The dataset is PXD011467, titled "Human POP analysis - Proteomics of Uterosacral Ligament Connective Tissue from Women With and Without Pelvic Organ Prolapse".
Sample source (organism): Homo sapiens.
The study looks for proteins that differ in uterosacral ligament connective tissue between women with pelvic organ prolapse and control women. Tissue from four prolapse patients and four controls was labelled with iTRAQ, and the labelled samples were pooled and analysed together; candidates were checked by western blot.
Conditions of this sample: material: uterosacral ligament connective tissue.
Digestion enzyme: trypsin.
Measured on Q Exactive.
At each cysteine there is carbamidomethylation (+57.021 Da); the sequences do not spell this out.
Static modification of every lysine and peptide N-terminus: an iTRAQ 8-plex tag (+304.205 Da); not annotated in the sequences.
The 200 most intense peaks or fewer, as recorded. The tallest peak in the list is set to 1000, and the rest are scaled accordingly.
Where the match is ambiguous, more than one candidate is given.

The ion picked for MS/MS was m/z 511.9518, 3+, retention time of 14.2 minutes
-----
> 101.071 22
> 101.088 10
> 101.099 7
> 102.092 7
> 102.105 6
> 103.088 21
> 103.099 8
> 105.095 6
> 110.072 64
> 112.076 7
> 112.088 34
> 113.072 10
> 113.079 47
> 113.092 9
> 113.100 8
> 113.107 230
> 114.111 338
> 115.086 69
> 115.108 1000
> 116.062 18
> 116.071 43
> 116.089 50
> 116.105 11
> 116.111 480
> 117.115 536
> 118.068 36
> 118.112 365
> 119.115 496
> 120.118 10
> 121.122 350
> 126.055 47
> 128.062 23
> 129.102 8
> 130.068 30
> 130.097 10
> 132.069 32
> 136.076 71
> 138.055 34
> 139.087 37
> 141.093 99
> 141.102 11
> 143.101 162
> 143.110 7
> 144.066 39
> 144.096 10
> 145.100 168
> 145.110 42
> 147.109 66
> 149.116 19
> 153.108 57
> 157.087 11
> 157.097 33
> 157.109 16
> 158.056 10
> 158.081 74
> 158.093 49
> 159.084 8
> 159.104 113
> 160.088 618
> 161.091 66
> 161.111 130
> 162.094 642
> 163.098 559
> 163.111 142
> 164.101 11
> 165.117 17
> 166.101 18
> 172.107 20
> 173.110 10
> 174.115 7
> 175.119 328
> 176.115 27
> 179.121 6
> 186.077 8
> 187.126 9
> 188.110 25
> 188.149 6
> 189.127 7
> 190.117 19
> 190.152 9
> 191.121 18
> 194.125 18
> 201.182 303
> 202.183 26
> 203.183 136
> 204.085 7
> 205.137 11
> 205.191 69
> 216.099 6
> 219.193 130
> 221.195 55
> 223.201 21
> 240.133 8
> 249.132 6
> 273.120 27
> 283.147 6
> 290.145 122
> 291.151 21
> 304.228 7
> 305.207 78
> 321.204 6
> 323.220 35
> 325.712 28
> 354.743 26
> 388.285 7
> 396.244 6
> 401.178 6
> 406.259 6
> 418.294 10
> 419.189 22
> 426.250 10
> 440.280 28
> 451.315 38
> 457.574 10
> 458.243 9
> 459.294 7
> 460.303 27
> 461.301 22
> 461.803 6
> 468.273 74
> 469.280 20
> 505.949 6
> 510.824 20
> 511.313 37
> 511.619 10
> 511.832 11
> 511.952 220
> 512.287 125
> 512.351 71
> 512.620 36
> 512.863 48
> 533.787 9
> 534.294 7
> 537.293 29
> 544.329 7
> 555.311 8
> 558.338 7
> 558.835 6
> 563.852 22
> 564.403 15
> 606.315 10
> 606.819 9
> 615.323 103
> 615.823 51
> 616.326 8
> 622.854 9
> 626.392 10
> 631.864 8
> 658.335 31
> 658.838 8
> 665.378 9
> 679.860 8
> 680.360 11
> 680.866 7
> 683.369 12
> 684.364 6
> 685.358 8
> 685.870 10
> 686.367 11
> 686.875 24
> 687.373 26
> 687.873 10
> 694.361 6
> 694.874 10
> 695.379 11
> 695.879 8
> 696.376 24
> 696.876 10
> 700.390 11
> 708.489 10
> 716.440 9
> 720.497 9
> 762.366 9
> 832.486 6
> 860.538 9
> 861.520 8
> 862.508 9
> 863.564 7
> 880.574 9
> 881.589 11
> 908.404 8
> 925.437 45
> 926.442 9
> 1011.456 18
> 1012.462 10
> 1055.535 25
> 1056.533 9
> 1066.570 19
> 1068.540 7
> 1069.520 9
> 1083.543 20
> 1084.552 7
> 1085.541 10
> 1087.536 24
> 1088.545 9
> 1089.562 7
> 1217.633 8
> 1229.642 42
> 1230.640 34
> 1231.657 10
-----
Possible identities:
1. YSQKEDR	confident
Molecular formula: C52[13C]14H108N18[15N]2O21
Calculated mass: 1532.8408 Da
Precursor error: -4.7 ppm
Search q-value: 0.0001
Residues the ladder does not order: none
Ion assignments: 115.108 reporter, 117.115 reporter, 119.115 reporter, 116.111 reporter, 118.112 reporter, 121.122 reporter, 114.111 reporter, 175.119 y1, 113.107 reporter, 511.952 p³⁺, 512.287 p³⁺ iso1, 290.145 y2, 468.273 b1, 136.076 imm Y, 158.093 y1-NH3, 512.620 p³⁺ iso2, 112.088 imm R-NH3, 537.293 b2-H2O, 440.280 a1, 273.120 y2-NH3, 419.189 y3, 101.071 imm Q, 291.151 y2 iso1, 469.280 b1 iso1, 1066.570 y6, 157.109 y1-H2O, 683.369 b3, 116.105 reporter, 680.360 b6²⁺, 120.118 reporter, 426.250 y4²⁺, 113.092 imm R-NH3 iso1, 533.787 y6²⁺, 622.854 b5²⁺, 555.311 b2, 534.294 y6²⁺ iso1, 680.866 b6²⁺ iso1, 558.338 b4²⁺, 558.835 b4²⁺ iso1, 401.178 y3-H2O, 505.949 p-H2O³⁺